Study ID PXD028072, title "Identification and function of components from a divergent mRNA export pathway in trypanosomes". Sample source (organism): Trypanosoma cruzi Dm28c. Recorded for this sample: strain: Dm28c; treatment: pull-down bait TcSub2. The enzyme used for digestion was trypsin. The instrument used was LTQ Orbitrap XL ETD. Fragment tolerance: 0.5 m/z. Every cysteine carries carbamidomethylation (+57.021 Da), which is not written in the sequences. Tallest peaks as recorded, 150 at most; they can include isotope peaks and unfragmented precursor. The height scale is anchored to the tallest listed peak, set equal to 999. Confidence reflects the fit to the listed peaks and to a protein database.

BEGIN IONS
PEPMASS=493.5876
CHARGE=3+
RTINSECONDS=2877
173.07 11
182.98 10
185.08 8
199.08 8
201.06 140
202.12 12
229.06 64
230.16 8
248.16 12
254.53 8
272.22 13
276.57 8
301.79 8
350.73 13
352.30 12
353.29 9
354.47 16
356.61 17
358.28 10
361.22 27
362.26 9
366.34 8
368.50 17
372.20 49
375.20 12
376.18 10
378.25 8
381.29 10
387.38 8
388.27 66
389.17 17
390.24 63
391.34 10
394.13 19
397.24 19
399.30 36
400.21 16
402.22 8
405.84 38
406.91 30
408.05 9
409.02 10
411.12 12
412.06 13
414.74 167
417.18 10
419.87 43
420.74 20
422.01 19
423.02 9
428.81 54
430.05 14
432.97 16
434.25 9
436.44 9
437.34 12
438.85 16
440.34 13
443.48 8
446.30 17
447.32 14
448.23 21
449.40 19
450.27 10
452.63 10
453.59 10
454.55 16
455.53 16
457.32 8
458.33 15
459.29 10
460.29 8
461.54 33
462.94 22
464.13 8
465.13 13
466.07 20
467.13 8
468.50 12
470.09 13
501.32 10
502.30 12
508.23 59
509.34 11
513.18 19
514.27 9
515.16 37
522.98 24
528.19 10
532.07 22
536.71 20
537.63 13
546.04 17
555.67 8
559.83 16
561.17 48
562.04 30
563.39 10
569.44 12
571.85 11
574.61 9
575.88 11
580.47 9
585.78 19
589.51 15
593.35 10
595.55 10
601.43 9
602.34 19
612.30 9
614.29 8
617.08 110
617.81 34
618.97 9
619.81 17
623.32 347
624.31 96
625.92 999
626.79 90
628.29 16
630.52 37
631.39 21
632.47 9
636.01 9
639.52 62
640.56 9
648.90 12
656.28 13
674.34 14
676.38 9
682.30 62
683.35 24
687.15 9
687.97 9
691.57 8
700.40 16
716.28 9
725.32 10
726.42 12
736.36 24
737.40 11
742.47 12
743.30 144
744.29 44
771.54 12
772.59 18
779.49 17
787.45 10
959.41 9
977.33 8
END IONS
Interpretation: DIERNDIDFITK
Confidence in the match: secure
Modified residues: none
Elemental formula: C64H103N17O23
Explained intensity: 51%
Backbone bonds with an ion: 7 of 11
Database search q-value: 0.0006
From protein: T-complex protein 1 subunit delta (TCDM_09015, V5AR01)
Residues: 315-326
Organism: Trypanosoma cruzi
Order taken from the database: R4-D6, I10-K12
Labelled peaks: 201.06 is a2, 229.06 is b2, 361.22 is y3, 362.26 is y3 iso1, 372.20 is b6^2, 428.81 is b7^2, 508.23 is y4, 509.34 is y4 iso1, 561.17 is y9^2, 617.08 is y10-H2O^2, 623.32 is y5, 624.31 is y5 iso1, 625.92 is y10^2, 682.30 is y11^2, 736.36 is y6, 737.40 is y6 iso1, 743.30 is b6, 744.29 is b6 iso1